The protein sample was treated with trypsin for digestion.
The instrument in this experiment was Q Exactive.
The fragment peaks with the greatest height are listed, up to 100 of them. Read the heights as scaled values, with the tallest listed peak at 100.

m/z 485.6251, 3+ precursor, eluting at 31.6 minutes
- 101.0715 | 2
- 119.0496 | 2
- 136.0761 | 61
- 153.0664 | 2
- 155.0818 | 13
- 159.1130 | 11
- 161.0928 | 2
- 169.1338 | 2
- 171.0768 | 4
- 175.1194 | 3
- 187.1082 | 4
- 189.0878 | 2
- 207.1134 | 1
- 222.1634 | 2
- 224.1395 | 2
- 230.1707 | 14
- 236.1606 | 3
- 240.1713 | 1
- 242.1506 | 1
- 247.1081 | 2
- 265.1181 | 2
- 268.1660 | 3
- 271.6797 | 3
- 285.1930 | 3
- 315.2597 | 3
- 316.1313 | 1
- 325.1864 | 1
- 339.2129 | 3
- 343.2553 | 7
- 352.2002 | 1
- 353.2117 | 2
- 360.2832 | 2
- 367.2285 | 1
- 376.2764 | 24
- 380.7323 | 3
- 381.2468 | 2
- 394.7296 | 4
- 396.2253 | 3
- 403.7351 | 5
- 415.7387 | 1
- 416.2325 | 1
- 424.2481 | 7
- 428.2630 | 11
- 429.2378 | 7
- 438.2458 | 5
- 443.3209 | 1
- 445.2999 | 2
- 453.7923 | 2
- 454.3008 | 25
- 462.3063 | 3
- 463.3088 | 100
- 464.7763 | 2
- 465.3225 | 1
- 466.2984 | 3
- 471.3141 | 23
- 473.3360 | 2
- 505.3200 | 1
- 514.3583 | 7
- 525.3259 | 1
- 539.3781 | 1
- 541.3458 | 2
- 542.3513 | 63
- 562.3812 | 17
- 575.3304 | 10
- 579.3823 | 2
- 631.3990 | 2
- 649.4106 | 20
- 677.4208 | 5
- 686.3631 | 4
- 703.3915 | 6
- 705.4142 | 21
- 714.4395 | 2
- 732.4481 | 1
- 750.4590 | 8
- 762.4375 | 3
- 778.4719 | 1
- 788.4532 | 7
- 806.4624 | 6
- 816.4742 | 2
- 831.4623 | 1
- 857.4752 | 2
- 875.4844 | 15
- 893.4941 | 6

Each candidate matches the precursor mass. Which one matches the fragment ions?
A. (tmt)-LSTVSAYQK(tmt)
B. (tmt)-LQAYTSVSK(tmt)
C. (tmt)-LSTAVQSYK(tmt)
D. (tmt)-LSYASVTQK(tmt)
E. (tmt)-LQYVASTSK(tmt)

Result: B, (tmt)-LQAYTSVSK(tmt). b and y ions matched: 2 for A, 11 for B, 2 for C, 2 for D and 4 for E.

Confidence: firm, 99%
Peak labels:
101.0715 Imm-Q
136.0761 Imm-Y
159.1130 int SV-CO
161.0928 int TS-CO
171.0768 int TS-H2O
187.1082 int SV
189.0878 int TS
230.1707 cleaved tag
247.1081 int YT-H2O
265.1181 int YT
315.2597 a(1)
343.2553 b(1)
376.2764 y(1)
443.3209 a(2)
445.2999 y(2)-H2O
463.3088 y(2)
471.3141 b(2)
514.3583 a(3)
525.3259 b(3)-NH3
542.3513 b(3)
562.3812 y(3)
631.3990 y(4)-H2O
649.4106 y(4)
677.4208 a(4)
705.4142 b(4)
732.4481 y(5)-H2O
750.4590 y(5)
778.4719 a(5)
788.4532 b(5)-H2O
806.4624 b(5)
875.4844 b(6)-H2O
893.4941 b(6)